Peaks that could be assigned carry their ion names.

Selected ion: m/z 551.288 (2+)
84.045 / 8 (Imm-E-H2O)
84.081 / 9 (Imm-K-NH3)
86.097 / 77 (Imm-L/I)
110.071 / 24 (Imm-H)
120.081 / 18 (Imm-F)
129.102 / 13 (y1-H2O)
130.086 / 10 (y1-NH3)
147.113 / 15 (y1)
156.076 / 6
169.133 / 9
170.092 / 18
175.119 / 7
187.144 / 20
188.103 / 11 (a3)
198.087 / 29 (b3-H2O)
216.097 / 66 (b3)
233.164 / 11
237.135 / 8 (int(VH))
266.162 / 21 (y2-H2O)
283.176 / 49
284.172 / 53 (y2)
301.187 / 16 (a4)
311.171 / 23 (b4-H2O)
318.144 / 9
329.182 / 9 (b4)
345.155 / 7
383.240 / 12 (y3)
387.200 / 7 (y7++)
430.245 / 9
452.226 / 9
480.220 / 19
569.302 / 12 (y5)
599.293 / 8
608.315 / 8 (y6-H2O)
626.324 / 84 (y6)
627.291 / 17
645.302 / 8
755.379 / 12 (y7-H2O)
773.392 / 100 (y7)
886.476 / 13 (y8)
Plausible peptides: {"GGTLFGGEVHK": "very strong"}
Modified residues: none | Elemental formula: C49H76N14O15 | Calculated monoisotopic mass: 1100.5615 Da | Intensity explained: 76% | Backbone bonds with an ion: 7 of 10 | From protein: Lamina-associated polypeptide 2, isoforms alpha/zeta (Tmpo, Q61033) | Position in protein: 674-684

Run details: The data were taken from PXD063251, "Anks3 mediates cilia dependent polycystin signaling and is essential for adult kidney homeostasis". The sample material stems from Mus musculus. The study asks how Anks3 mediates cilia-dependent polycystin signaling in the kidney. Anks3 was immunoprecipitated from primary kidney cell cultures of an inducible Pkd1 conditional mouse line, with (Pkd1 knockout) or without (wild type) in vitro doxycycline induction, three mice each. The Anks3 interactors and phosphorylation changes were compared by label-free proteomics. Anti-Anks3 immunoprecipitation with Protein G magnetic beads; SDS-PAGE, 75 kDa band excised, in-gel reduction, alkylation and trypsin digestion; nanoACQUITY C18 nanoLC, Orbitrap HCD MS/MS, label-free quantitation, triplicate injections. Experimental condition: strain: Pkd1 flox/flox; Pax8rtTA; TetOCre; material: primary kidney cell culture; extract: anti-Anks3 immunoprecipitate, 75 kDa gel band. The digesting enzyme was trypsin. The mass spectrometer used for acquisition was Q Exactive Plus.